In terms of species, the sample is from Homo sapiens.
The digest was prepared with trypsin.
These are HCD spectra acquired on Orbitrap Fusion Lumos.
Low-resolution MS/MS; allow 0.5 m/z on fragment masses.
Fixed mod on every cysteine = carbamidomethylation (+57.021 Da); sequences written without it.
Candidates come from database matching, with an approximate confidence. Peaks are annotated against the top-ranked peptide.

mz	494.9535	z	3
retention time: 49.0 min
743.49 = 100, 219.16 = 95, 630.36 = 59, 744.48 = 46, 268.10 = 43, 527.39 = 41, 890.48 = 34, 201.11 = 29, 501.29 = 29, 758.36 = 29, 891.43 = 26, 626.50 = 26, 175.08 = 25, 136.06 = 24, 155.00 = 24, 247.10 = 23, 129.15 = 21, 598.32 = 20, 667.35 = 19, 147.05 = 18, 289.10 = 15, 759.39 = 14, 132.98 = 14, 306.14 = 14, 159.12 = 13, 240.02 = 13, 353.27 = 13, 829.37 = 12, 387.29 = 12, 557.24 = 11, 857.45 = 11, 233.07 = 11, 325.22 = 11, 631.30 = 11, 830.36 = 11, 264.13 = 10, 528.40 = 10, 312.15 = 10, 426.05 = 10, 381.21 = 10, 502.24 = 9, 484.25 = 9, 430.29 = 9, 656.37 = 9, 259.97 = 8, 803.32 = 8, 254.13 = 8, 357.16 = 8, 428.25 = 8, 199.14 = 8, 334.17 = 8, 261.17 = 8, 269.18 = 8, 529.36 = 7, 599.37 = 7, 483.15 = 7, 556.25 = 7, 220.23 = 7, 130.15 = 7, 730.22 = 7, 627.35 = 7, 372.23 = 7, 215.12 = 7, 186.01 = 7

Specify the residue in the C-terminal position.
Lysine [K].

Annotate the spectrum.
129.15 (y1-H2O); 147.05 (y1); 201.11 (a2); 264.13 (y5++); 357.16 (a3); 430.29 (y4); 484.25 (b4); 527.39 (y5); 528.40 (y5 isotope); 556.25 (b10++); 598.32 (b5); 599.37 (b5 isotope); 626.50 (y6); 627.35 (y6 isotope); 758.36 (b6); 759.39 (b6 isotope); 857.45 (b7)

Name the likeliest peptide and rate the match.
DIRVNCVVPGIIK (confidence 0.99)

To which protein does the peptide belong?
Dehydrogenase/reductase SDR family member 2, mitochondrial (DHRS2, Q13268), residues 207 to 219.